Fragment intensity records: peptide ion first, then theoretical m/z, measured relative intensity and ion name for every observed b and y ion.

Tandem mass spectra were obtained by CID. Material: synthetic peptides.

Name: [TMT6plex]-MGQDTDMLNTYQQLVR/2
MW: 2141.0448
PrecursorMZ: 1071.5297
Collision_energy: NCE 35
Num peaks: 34
361.211 10 b1
387.271 2 y3
418.232 7 b2
515.330 4 y4
546.291 14 b3
567.817 2 y9(2+)
633.337 1 y10(2+)
643.389 8 y5
661.318 78 b4
690.851 1 y11(2+)
741.375 3 y12(2+)
762.365 8 b5
798.888 5 y13(2+)
806.452 16 y6
877.392 100 b6
891.428 5 y15(2+)
907.500 15 y7
1008.433 52 b7
1021.543 36 y8
1121.517 22 b8
1134.627 16 y9
1235.560 17 b9
1265.667 91 y10
1336.607 9 b10
1380.694 11 y11
1481.742 55 y12
1499.671 7 b11
1596.769 10 y13
1627.729 6 b12
1724.827 2 y14
1755.788 3 b13
1781.849 13 y15
1868.872 2 b14
1967.940 9 b15

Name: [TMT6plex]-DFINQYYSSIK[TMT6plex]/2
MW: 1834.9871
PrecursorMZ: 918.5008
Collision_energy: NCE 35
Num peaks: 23
345.197 64 b1
376.276 87 y1
489.360 29 y2
492.266 75 b2
559.308 2 y7(2+)
576.392 44 y3
605.350 74 b3
663.424 91 y4
672.872 6 y9(2+)
719.393 54 b4
746.406 1 y10(2+)
826.487 97 y5
847.451 86 b5
989.551 85 y6
1010.514 78 b6
1117.609 37 y7
1173.578 54 b7
1231.652 100 y8
1260.610 24 b8
1344.736 24 y9
1347.642 16 b9
1460.726 22 b10
1491.804 43 y10

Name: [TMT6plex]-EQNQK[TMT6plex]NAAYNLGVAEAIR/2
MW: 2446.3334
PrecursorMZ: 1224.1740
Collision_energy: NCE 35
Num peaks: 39
359.240 8 y3
487.271 5 b2
488.283 5 y4
559.320 13 y5
601.314 11 b3
658.388 6 y6
715.410 26 y7
729.373 9 b4
753.409 4 b9(2+)
810.431 15 b10(2+)
828.494 19 y8
859.991 6 y14(2+)
866.973 11 b11(2+)
895.484 23 b12(2+)
924.020 7 y15(2+)
942.537 27 y9
945.018 15 b13(2+)
980.536 5 b14(2+)
981.042 27 y16(2+)
1045.071 100 y17(2+)
1080.576 31 b16(2+)
1086.631 21 b5
1105.600 38 y10
1137.118 25 b17(2+)
1176.637 49 y11
1200.674 31 b6
1247.674 26 y12
1271.711 27 b7
1342.748 35 b8
1361.717 38 y13
1505.811 31 b9
1619.854 24 b10
1718.975 16 y14
1732.938 29 b11
1789.960 7 b12
1847.034 6 y15
1889.028 13 b13
1960.065 8 b14
1961.077 12 y16

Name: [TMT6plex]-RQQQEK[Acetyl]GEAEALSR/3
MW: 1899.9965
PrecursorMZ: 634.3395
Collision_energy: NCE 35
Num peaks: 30
257.669 4 b2(2+)
262.151 4 y2
321.698 3 b3(2+)
375.235 4 y3
386.271 11 b1
446.272 40 y4
450.248 38 b5(2+)
501.764 3 y9(2+)
514.330 3 b2
535.301 35 b6(2+)
563.812 22 b7(2+)
575.315 13 y5
628.333 70 b8(2+)
630.315 2 y11(2+)
642.388 3 b3
646.352 28 y6
663.852 26 b9(2+)
728.373 100 b10(2+)
758.374 2 y13(2+)
763.892 77 b11(2+)
770.447 4 b4
775.394 10 y7
820.434 35 b12(2+)
832.416 53 y8
863.950 22 b13(2+)
899.490 21 b5
1002.521 26 y9
1069.595 1 b6
1131.564 5 y10
1259.623 1 y11

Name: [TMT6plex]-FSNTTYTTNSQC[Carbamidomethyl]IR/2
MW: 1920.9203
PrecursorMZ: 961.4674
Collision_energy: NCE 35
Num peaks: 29
288.203 1 y2
377.239 26 b1
448.234 10 y3
464.271 13 b2
490.235 2 y8(2+)
571.767 1 y9(2+)
576.292 3 y4
578.314 21 b3
622.290 9 y10(2+)
663.324 21 y5
679.361 22 b4
773.352 2 y13(2+)
777.367 12 y6
780.409 35 b5
878.415 20 y7
943.472 100 b6
979.463 26 y8
1044.520 22 b7
1142.526 26 y9
1145.568 11 b8
1243.574 28 y10
1259.611 14 b9
1344.621 17 y11
1346.643 14 b10
1458.664 14 y12
1474.701 5 b11
1545.696 22 y13
1634.732 4 b12
1747.816 7 b13

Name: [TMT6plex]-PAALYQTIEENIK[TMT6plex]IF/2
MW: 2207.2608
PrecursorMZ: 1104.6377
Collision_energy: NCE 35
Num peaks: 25
398.260 8 b2
469.297 46 b3
582.381 77 b4
636.428 85 y3
732.419 15 y10(2+)
745.445 62 b5
749.512 31 y4
813.951 8 y11(2+)
863.555 62 y5
870.493 8 y12(2+)
873.503 85 b6
941.530 23 y14(2+)
965.556 100 b13(2+)
974.551 77 b7
992.598 77 y6
1087.635 92 b8
1121.640 77 y7
1216.677 31 b9
1234.724 54 y8
1335.772 54 y9
1345.720 23 b10
1459.763 23 b11
1463.831 38 y10
1572.847 23 b12
1626.894 15 y11

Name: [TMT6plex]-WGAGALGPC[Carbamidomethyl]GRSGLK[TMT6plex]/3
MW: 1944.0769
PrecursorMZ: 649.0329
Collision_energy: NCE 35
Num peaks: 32
376.276 31 y1
395.261 2 y5(2+)
416.250 14 b1
423.772 5 y6(2+)
473.271 12 b2
489.360 13 y2
503.787 2 y7(2+)
544.308 19 b3
546.381 16 y3
552.313 7 y8(2+)
580.824 16 y9(2+)
601.330 20 b4
633.413 41 y4
637.366 14 y10(2+)
656.843 8 b11(2+)
672.367 35 b5
700.359 5 b12(2+)
701.395 26 y12(2+)
728.870 9 b13(2+)
736.914 10 y13(2+)
765.425 100 y14(2+)
785.451 41 b6
789.514 8 y5
842.472 27 b7
846.536 2 y6
939.525 1 b8
1006.567 2 y7
1099.556 2 b9
1103.619 3 y8
1156.577 2 b10
1160.641 7 y9
1273.725 2 y10

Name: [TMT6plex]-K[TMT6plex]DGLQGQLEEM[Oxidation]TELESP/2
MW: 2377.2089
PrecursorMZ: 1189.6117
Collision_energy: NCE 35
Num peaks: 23
587.428 12 b1
649.895 1 b8(2+)
675.320 1 y6
702.455 38 b2
714.417 8 b9(2+)
759.477 2 b3
778.938 9 b10(2+)
852.456 8 b11(2+)
872.561 5 b4
902.979 3 b12(2+)
951.398 1 y8
967.501 40 b13(2+)
1000.619 10 b5
1024.043 34 b14(2+)
1057.641 7 b6
1080.440 5 y9
1088.564 100 b15(2+)
1132.080 96 b16(2+)
1298.783 6 b8
1427.826 10 b9
1556.868 8 b10
1676.768 3 y15
1703.904 2 b11

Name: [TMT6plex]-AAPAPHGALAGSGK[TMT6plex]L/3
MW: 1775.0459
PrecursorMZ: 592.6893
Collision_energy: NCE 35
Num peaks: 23
372.244 2 b2
387.727 21 b6(2+)
416.237 44 b7(2+)
437.782 6 y7(2+)
451.756 100 b8(2+)
489.360 4 y2
508.298 54 b9(2+)
540.334 21 b4
543.817 48 b10(2+)
546.381 16 y3
572.327 13 b11(2+)
615.843 10 b12(2+)
618.867 2 y11(2+)
633.413 15 y4
637.387 3 b5
644.354 2 b13(2+)
690.435 60 y5
702.912 1 y13(2+)
761.472 45 y6
774.446 5 b6
874.556 14 y7
945.593 4 y8
1002.615 10 y9

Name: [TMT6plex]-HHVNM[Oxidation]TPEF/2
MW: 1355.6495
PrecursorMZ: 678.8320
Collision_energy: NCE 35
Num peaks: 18
295.129 2 y2
359.203 6 b4(2+)
367.229 16 b1
392.182 100 y3
432.721 8 b5(2+)
483.245 20 b6(2+)
493.229 20 y4
504.288 24 b2
531.771 8 b7(2+)
596.293 96 b8(2+)
603.356 68 b3
640.265 8 y5
717.399 18 b4
754.308 18 y6
853.376 4 y7
864.435 26 b5
965.482 66 b6
990.435 10 y8

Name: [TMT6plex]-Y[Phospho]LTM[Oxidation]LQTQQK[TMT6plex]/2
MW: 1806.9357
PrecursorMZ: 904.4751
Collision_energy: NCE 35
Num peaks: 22
376.276 56 y1
431.253 5 y5(2+)
473.200 52 b1
487.795 23 y6(2+)
504.334 55 y2
561.313 2 y7(2+)
586.284 42 b2
611.837 3 y8(2+)
632.393 35 y3
687.332 16 b3
733.441 100 y4
834.367 48 b4
861.499 78 y5
947.451 40 b5
974.583 75 y6
1075.510 52 b6
1121.619 25 y7
1176.557 4 b7
1222.666 39 y8
1304.616 21 b8
1335.750 34 y9
1432.674 34 b9

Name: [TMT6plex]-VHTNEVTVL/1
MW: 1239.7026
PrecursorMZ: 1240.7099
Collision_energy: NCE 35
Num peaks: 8
466.298 7 b2
567.345 6 b3
681.388 10 b4
810.431 51 b5
909.499 70 b6
912.479 19 y8
1010.547 41 b7
1109.615 100 b8

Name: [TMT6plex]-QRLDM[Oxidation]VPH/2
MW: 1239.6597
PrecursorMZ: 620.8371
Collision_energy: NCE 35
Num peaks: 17
253.130 58 y2
352.198 4 y3
358.229 4 b1
371.724 17 b4(2+)
445.242 21 b5(2+)
494.776 43 b6(2+)
499.233 57 y4
514.330 8 b2
543.302 100 b7(2+)
614.260 6 y5
627.414 2 b3
727.344 3 y6
742.441 98 b4
883.445 5 y7
889.476 13 b5
988.545 82 b6
1085.598 7 b7

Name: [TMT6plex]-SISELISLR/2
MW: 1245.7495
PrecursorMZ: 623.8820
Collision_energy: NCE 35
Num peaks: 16
175.119 3 y1
288.203 5 y2
317.202 27 b1
375.235 9 y3
430.286 19 b2
488.319 11 y4
517.318 19 b3
601.403 86 y5
646.361 87 b4
730.446 12 y6
759.445 100 b5
817.478 49 y7
872.529 74 b6
930.562 38 y8
959.561 44 b7
1072.645 11 b8